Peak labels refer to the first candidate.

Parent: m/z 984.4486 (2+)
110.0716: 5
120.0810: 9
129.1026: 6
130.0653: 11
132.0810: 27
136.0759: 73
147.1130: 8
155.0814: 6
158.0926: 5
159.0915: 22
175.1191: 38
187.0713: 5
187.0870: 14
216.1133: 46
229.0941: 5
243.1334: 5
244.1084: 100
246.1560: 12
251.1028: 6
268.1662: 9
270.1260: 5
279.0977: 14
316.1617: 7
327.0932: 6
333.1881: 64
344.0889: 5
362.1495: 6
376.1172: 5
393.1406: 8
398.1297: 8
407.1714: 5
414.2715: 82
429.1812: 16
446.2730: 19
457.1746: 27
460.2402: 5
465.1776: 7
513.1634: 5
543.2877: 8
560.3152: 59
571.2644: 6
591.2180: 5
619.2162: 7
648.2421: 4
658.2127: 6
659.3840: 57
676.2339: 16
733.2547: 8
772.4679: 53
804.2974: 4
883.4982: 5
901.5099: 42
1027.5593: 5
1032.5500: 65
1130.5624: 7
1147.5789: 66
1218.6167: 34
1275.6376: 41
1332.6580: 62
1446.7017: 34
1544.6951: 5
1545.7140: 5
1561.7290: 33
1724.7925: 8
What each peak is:
| m/z | ion |
|---|---|
| 175.1191 | y1 +R |
| 246.1560 | y2 +A |
| 333.1881 | y3 +S |
| 446.2730 | y4 +I |
| 560.3152 | y5 +N |
| 659.3840 | y6 +V |
| 772.4679 | y7 +I |
| 901.5099 | y8 +E |
| 1032.5500 | y9 +M |
| 1147.5789 | y10 +D |
| 1218.6167 | y11 +A |
| 1275.6376 | y12 +G |
| 1332.6580 | y13 +G |
| 1446.7017 | y14 +N |
| 1561.7290 | y15 +D |
| 1724.7925 | y16 +Y |
| 244.1084 | b2 +GW |
| 407.1714 | b3 +Y |
| 158.0926 | y1-NH3 |
| 316.1617 | y3-NH3 |
| 543.2877 | y5-NH3 |
| 883.4982 | y8-H2O |
| 1130.5624 | y10-NH3 |
| 1544.6951 | y15-NH3 |
| 619.2162 | b5-NH3 |
| 676.2339 | b6-NH3 |
| 733.2547 | b7-NH3 |
| 804.2974 | b8-NH3 |
| 216.1133 | a2 |
| 187.0713 | AD internal |
| 229.0941 | NGG internal |
| 243.1334 | EI internal |
| 251.1028 | YD-CO internal |
| 279.0977 | YD internal |
| 376.1172 | DME internal |
| 393.1406 | YDN internal |
| 465.1776 | WYD internal |
| 136.0759 | Y immonium |
| 159.0915 | W immonium |
Proposed sequence: GWYDNGGADMEIVNISAR
Estimated confidence: 99%
Elemental formula: C84H126N24O29S
Precursor mass error: -0.9 ppm
Backbone bonds with an ion: 16 of 17
Neutral mass: 1966.883 Da
Stretches of unproven order: G1-W2

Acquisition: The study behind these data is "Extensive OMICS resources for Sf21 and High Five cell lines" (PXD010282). Species listed for the study: Spodoptera frugiperda and Trichoplusia ni. The sample: strain: Sf21; material: cells; extract: tryptic peptides, high pH reversed-phase prefractionated; method: MaxQuant Andromeda peak list, HCD FTMS. Proteolysis was carried out with trypsin. Note that fragments of known charge are reported as if singly charged.